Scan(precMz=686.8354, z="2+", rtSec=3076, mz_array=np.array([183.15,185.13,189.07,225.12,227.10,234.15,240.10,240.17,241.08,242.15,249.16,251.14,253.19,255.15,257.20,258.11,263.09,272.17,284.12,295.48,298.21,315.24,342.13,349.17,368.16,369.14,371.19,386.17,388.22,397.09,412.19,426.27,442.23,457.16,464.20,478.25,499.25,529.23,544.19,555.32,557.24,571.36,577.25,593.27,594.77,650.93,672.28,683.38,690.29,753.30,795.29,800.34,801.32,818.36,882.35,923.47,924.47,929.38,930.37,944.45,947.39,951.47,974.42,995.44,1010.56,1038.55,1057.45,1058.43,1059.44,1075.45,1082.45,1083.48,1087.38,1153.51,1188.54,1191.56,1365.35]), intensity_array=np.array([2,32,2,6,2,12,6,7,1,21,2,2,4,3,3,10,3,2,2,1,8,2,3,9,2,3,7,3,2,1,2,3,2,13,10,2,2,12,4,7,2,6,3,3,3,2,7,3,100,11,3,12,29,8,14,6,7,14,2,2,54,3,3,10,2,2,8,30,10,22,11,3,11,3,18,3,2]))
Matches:
1. ALLQQ[+0.9840]QPEDDSK (prob. 99%)
Modifications: deamidation on Q5; Calculated monoisotopic mass: 1371.6518 Da; Precursor error: +3.2 ppm; Backbone bonds with an ion: 8 of 11; Source protein: Signal recognition particle subunit SRP68 (SRP68, Q9UHB9); Protein positions: 405-416; Taxon: Homo sapiens; Neutral mass: 1371.656 Da; Residues whose order the peaks leave open: A1-L2, P7-E8, S11-K12
Assigned peaks:
* 185.13 = b2
* 227.10 = int(PE)
* 234.15 = y2
* 242.15 = int(LQ)
* 258.11 = int(QQ[+0.9840])
* 298.21 = b3
* 342.13 = int(PED)
* 349.17 = y3
* 371.19 = int(LQQ[+0.9840])
* 386.17 = int(QQ[+0.9840]Q)
* 426.27 = b4
* 457.16 = int(PEDD)
* 464.20 = y4
* 499.25 = int(LQQ[+0.9840]Q)
* 529.23 = y9-H2O(2+)
* 544.19 = int(PEDDS)
* 555.32 = b5
* 594.77 = y10(2+)
* 672.28 = y6-H2O
* 683.38 = b6
* 690.29 = y6
* 800.34 = y7-H2O
* 801.32 = y7-NH3
* 818.36 = y7
* 929.38 = y8-H2O
* 930.37 = y8-NH3
* 947.39 = y8
* 1057.45 = y9-H2O
* 1058.43 = y9-NH3
* 1075.45 = y9
* 1188.54 = y10

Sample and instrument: The sample under study is from Homo sapiens. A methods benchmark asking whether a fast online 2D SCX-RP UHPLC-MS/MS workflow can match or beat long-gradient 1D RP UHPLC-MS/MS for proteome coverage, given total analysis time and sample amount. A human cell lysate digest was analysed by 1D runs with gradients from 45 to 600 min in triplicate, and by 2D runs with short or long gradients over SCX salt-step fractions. Sample details: run type: fraction series; material: cell lysate tryptic digest; method: 2D SCX-RP UHPLC-MS/MS, long gradients; fraction: SCX 10 mM salt step. The digesting enzyme was trypsin. Fragmentation mode: HCD.